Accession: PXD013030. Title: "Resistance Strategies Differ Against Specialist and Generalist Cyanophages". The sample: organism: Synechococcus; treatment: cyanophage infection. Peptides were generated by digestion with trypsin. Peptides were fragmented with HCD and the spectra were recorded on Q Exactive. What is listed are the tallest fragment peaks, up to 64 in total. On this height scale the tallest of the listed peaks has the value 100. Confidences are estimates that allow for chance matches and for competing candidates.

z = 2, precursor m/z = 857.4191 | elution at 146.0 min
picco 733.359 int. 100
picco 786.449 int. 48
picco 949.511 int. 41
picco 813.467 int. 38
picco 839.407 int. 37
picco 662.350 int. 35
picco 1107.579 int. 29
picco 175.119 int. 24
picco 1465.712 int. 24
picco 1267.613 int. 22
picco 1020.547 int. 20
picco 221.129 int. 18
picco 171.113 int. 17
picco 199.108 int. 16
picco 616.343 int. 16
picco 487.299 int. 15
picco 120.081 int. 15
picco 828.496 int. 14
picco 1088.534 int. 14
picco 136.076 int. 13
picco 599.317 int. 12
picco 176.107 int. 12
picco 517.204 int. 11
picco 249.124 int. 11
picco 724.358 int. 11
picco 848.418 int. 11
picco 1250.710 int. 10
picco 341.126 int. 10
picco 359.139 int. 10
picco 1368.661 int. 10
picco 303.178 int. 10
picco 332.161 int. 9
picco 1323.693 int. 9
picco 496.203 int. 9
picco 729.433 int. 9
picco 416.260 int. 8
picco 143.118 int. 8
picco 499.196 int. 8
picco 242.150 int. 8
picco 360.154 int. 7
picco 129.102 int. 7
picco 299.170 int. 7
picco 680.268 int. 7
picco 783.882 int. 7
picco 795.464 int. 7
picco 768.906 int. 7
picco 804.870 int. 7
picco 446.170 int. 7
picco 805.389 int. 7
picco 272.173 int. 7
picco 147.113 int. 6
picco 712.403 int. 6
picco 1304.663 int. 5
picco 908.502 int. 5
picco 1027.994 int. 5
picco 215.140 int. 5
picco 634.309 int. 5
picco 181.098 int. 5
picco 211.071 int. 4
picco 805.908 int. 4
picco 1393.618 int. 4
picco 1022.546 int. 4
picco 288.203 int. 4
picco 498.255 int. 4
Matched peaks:
175.12	y1 +R
303.18	y2 +Q
416.26	y3 +I
487.30	y4 +A
616.34	y5 +E
729.43	y6 +L
786.45	y7 +G
949.51	y8 +Y
1020.55	y9 +A
1107.58	y10 +S
1267.61	y11 +C(cam)
634.31	y11(2+)
1368.66	y12 +T
1465.71	y13 +P
733.36	y13(2+)
783.88	y14(2+) +T
249.12	b2 +FT
599.32	y5-NH3
712.40	y6-NH3
724.36	y13-H2O(2+)
221.13	a2
848.42	precursor-H2O(2+)
143.12	internal GL-CO
171.11	internal GL
181.10	internal TP-H2O
199.11	internal TP
242.15	internal IQ
341.13	internal PTC(cam)-H2O
359.14	internal PTC(cam)
446.17	internal PTC(cam)S
517.20	internal PTC(cam)SA
680.27	internal PTC(cam)SAY
120.08	immonium F
136.08	immonium Y
Top candidate: FTPTC(cam)SAYGLEAIQR (firm, 99%)
Chemical formula: C75H116N20O24S
Calculated monoisotopic mass: 1712.8192 Da
Share of listed intensity explained: 66%
Cleavages seen: 14 of 14
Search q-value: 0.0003
Precursor neutral mass: 1712.824 Da
Stretches of unproven order: none